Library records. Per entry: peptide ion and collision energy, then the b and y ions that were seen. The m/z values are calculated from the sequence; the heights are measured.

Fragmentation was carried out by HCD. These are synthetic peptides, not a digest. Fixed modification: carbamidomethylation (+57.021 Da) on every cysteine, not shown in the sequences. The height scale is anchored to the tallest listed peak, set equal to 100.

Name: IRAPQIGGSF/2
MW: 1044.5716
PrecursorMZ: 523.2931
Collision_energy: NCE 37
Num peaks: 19
166.086 100 y1
253.118 45 y2
270.192 17 b2
283.674 11 b5(2+)
310.140 3 y3
340.216 1 b6(2+)
341.230 15 b3
367.161 3 y4
368.727 3 b7(2+)
397.238 1 b8(2+)
438.282 4 b4
480.245 2 y5
566.341 89 b5
679.425 27 b6
705.357 1 y7
736.446 28 b7
793.468 41 b8
880.500 15 b9
932.495 3 y9

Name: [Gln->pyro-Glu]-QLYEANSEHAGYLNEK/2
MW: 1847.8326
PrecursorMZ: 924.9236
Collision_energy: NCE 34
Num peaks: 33
147.113 43 y1
225.123 6 b2
276.155 41 y2
388.187 100 b3
390.198 72 y3
466.235 9 y8(2+)
503.282 41 y4
517.229 55 b4
574.273 7 y10(2+)
588.266 22 b5
592.254 3 b11(2+)
631.294 13 y11(2+)
666.346 19 y5
666.813 25 y12(2+)
702.309 5 b6
723.367 75 y6
731.334 14 y13(2+)
789.341 16 b7
794.404 68 y7
812.866 9 y14(2+)
931.463 61 y8
1055.443 35 b9
1060.506 17 y9
1126.480 22 b10
1147.538 31 y10
1183.501 28 b11
1261.581 28 y11
1332.618 30 y12
1346.565 28 b12
1459.649 11 b13
1461.661 9 y13
1573.692 12 b14
1702.734 4 b15

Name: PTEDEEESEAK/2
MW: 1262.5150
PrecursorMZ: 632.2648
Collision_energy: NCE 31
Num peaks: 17
147.113 25 y1
199.108 54 b2
218.150 37 y2
328.150 5 b3
347.193 4 y3
434.225 25 y4
443.177 23 b4
563.267 18 y5
572.220 4 b5
692.310 12 y6
701.262 11 b6
821.352 28 y7
917.337 5 b8
936.379 47 y8
1065.422 90 y9
1117.417 3 b10
1166.469 100 y10

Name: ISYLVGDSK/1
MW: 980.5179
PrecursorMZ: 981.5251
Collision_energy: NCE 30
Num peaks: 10
234.145 51 y2
349.172 18 y3
364.187 100 b3
406.193 94 y4
477.271 36 b4
505.262 67 y5
618.346 35 y6
748.388 11 b7
781.409 28 y7
868.441 18 y8

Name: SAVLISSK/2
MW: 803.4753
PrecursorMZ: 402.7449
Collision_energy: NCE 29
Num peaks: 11
147.113 32 y1
159.076 76 b2
234.145 38 y2
258.145 32 b3
321.177 94 y3
323.710 3 y6(2+)
371.229 5 b4
434.261 84 y4
547.345 100 y5
646.413 72 y6
717.451 6 y7

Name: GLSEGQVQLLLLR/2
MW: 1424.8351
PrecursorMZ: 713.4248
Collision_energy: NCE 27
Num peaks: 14
171.113 27 b2
175.119 47 y1
258.145 27 b3
288.203 33 y2
401.287 47 y3
514.371 27 y4
627.455 40 y5
628.372 27 y11(2+)
755.514 73 y6
854.582 53 y7
982.641 20 y8
1039.662 100 y9
1168.705 27 y10
1255.737 27 y11

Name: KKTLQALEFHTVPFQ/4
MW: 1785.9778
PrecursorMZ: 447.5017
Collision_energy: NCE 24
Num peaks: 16
129.102 2 b2(2+)
147.076 37 y1
294.145 2 y2
335.716 2 b6(2+)
391.198 2 y3
392.258 2 b7(2+)
399.564 2 b10(3+)
433.247 18 b11(3+)
456.779 1 b8(2+)
466.270 45 b12(3+)
498.621 7 b13(3+)
598.843 3 b10(2+)
649.367 12 b11(2+)
698.901 100 b12(2+)
747.427 8 b13(2+)
820.962 2 b14(2+)

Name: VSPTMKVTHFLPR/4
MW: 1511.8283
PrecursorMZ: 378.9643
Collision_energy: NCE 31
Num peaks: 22
175.119 74 y1
187.108 15 b2
272.172 47 y2
335.195 26 y5(2+)
376.883 3 y9(3+)
385.256 36 y3
385.719 16 y6(2+)
410.566 6 y10(3+)
414.562 3 b11(3+)
435.253 15 y7(2+)
442.917 57 y11(3+)
471.927 10 y12(3+)
499.301 48 y8(2+)
532.324 100 y4
564.821 43 y9(2+)
615.345 74 y10(2+)
621.339 3 b11(2+)
663.871 6 y11(2+)
669.383 32 y5
770.431 52 y6
869.499 41 y7
997.594 15 y8

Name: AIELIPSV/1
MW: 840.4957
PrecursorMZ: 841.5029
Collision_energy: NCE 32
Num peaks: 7
185.128 30 b2
205.118 3 y2
302.171 33 y3
314.171 100 b3
415.255 4 y4
427.255 74 b4
540.339 4 b5

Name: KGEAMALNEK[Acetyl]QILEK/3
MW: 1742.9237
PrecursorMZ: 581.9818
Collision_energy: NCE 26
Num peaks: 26
147.113 25 y1
276.155 24 y2
294.644 2 b6(2+)
315.166 2 b3
351.186 2 b7(2+)
386.203 8 b4
389.239 35 y3
400.747 9 y6(2+)
465.269 9 y7(2+)
502.324 22 y4
517.244 21 b5
522.290 23 y8(2+)
557.782 9 b10(2+)
578.832 9 y9(2+)
588.281 100 b6
621.811 15 b11(2+)
630.382 53 y5
678.353 14 b12(2+)
701.365 62 b7
800.488 46 y6
815.408 22 b8
929.530 38 y7
944.451 36 b9
1043.573 32 y8
1114.556 6 b10
1242.615 8 b11

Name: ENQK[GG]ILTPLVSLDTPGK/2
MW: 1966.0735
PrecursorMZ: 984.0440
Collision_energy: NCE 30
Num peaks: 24
147.113 3 y1
204.134 6 y2
244.093 4 b2
301.187 49 y3
372.151 9 b3
402.235 21 y4
517.262 11 y5
614.289 15 b4
630.346 9 y6
717.378 33 y7
727.373 17 b5
798.472 5 y14(2+)
816.446 11 y8
840.457 8 b6
862.501 5 y15(2+)
919.523 2 y16(2+)
929.530 3 y9
941.505 12 b7
1026.583 100 y10
1127.631 63 y11
1240.715 66 y12
1250.710 5 b10
1353.799 31 y13
1595.937 3 y14

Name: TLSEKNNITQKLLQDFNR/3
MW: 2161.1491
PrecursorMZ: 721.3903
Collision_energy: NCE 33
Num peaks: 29
175.119 16 y1
215.139 49 b2
289.162 5 y2
302.171 6 b3
340.162 4 y5(2+)
396.704 2 y6(2+)
431.214 2 b4
436.230 33 y3
517.293 11 y8(2+)
551.257 30 y4
581.322 5 y9(2+)
629.344 2 b11(2+)
631.846 17 y10(2+)
673.352 4 b6
679.316 53 y5
688.388 10 y11(2+)
745.410 22 y12(2+)
787.394 7 b7
792.400 76 y6
866.479 33 y14(2+)
900.479 7 b8
905.484 55 y7
931.000 10 y15(2+)
974.516 100 y16(2+)
1033.579 23 y8
1161.637 14 y9
1262.685 32 y10
1375.769 5 y11
1489.812 6 y12